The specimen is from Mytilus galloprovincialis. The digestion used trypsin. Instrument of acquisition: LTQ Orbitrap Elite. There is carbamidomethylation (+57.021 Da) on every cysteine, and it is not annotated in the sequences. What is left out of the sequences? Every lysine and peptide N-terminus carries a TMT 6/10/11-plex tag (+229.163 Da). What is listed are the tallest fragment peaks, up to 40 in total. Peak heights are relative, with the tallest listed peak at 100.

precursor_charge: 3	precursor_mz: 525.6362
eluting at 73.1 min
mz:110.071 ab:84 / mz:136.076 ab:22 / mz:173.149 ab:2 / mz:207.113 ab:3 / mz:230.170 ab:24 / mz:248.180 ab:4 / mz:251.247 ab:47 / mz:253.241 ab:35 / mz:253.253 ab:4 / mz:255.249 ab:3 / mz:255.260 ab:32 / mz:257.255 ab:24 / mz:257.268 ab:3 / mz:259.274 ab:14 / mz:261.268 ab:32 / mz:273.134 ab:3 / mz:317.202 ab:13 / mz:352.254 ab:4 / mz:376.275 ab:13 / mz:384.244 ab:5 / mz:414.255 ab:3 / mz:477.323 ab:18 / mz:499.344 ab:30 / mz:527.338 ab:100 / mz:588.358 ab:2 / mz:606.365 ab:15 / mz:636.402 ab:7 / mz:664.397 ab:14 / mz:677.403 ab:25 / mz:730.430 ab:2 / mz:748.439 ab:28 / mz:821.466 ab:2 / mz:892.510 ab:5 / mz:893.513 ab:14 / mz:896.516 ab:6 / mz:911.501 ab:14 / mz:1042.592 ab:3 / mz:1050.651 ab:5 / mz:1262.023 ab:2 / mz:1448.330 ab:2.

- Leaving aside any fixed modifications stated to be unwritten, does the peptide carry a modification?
  No modification to report.

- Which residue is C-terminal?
  Lysine (K)

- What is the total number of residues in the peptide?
  It contains 10 residues.

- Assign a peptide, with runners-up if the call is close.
  SPLHYAAETK
Certainty: 0.99

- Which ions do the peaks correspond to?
  376.275 (y1); 477.323 (y2); 606.365 (y3); 677.403 (y4); 748.439 (y5); 911.501 (y6); 317.202 (b1); 414.255 (b2); 527.338 (b3); 664.397 (b4); 588.358 (y3-H2O); 730.430 (y5-H2O); 499.344 (a3); 636.402 (a4); 110.071 (immonium H); 136.076 (immonium Y); 230.170 (whole tag)